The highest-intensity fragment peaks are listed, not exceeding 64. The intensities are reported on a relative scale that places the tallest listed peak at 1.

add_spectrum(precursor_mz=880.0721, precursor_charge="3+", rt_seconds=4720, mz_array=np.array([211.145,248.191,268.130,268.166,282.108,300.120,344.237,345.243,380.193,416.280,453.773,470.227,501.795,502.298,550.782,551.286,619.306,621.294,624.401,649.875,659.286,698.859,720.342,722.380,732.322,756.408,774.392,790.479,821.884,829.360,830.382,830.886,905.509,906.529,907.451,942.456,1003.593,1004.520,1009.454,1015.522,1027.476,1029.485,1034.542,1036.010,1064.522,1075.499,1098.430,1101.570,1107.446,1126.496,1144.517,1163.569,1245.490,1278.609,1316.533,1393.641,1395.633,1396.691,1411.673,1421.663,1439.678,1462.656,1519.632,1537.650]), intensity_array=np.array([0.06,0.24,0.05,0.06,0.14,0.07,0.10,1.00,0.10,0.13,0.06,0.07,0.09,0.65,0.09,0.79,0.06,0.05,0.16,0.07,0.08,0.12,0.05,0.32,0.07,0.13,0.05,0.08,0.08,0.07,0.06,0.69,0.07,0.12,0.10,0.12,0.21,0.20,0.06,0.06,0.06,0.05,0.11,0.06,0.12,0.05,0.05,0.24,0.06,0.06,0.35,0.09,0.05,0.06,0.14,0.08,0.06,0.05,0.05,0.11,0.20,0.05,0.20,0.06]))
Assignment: DSPLGPC(+57.02)R(+6.02)GES(+79.97)PPTPPGQPPIS(+79.97)PK(+4.03)
Conf.: strong, 90%
Modifications: carbamidomethylation on C7, a heavy SILAC label on R8, phosphorylation on S11, phosphorylation on S22 and a SILAC label on K24
Molecular formula: C101[13C]6H168[2H]4N30O41P2S
Theoretical neutral mass: 2637.1945 Da
Precursor mass error: +0.0 ppm
Explained intensity: 54%
Backbone bonds with an ion: 9 of 23
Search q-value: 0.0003
Measured neutral mass: 2637.194 Da
Order not fixed by the main ion series: D1-P3, L4-G5, P6-E10, P12-T14, G17-Q18, P19-S22, P23-K24
Labelled peaks: 248.19 is y2 +PK(+4.03) | 722.38 is y6 | 907.45 is y8 +GQ | 1004.52 is y9 +P | 1101.57 is y10 +P | 551.29 is y10^2 | 698.86 is y13^2 +PPT | 300.12 is b3 +DSP | 470.23 is b5 +LG | 1075.50 is b10 | 1537.65 is b14 | 624.40 is y6-H3PO4 | 906.53 is y9-H3PO4 | 453.77 is y9-H3PO4^2 | 1003.59 is y10-H3PO4 | 502.30 is y10-H3PO4^2 | 649.88 is y13-H3PO4^2 | 1027.48 is y18-H2O^2 | 1036.01 is y19-H3PO4^2 | 1064.52 is y20-H3PO4^2 | 282.11 is b3-H2O | 1144.52 is b11-H3PO4 | 621.29 is b12-H3PO4^2 | 1439.68 is b14-H3PO4 | 1519.63 is b14-H2O | 720.34 is b14-H3PO4^2 | 211.15 is int. PL | 268.17 is int. PLG | 380.19 is int. PPGQ

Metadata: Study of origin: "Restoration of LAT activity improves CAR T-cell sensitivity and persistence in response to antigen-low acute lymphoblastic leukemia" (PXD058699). The sample was taken from Homo sapiens. Experimental condition: strain: Jurkat (CD22BBz CAR clone) co-incubated with NALM6; material: cells; time: 15 min co-incubation; extract: phosphopeptides (TiO2 and Fe-NTA enrichment); fraction: high pH fraction 5. enzyme=trypsin. The instrument was Q Exactive HF-X, and the fragmentation method was HCD.